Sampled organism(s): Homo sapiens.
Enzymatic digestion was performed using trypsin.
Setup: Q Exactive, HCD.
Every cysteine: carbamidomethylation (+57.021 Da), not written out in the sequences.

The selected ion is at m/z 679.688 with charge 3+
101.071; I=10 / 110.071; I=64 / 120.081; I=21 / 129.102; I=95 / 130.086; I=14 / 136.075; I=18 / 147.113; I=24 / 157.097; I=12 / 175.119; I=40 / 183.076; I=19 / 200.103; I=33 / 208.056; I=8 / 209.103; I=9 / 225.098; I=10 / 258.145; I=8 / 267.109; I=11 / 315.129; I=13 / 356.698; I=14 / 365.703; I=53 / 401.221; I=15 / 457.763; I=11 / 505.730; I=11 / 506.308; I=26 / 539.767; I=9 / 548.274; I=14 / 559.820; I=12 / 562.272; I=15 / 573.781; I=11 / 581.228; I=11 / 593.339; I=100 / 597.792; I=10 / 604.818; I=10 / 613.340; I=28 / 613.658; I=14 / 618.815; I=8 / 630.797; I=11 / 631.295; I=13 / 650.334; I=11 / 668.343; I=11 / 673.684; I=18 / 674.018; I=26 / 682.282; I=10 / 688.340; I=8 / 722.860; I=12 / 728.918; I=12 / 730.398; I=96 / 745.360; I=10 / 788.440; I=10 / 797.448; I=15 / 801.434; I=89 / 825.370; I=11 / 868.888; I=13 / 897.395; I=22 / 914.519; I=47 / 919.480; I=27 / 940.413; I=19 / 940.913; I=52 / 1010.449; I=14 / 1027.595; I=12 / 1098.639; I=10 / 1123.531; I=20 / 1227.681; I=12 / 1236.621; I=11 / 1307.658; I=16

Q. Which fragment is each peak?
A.
101.071  Q immonium
110.071  H immonium
120.081  F immonium
175.119  y1
183.076  b2-NH3
200.103  b2
209.103  internal AH
225.098  internal HS
258.145  internal KE
267.109  internal EH
315.129  b3
356.698  y6-H2O++
365.703  y6++
401.221  y7++
457.763  y8++
505.730  b9++
506.308  y4
562.272  b10++
581.228  b5
593.339  y5
618.815  b11++
673.684  precursor-H2O+++
674.018  precursor-NH3+++
682.282  b6
722.860  b13++
728.918  y13++
730.398  y6
788.440  y14-H2O++
797.448  y14++
801.434  y7
914.519  y8
919.480  y16++
1010.449  b9
1027.595  y9
1098.639  y10
1123.531  b10
1227.681  y11
1236.621  b11
1307.658  b12

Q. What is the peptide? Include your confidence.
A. AQDEHTKEALLAHSFLAR - 99%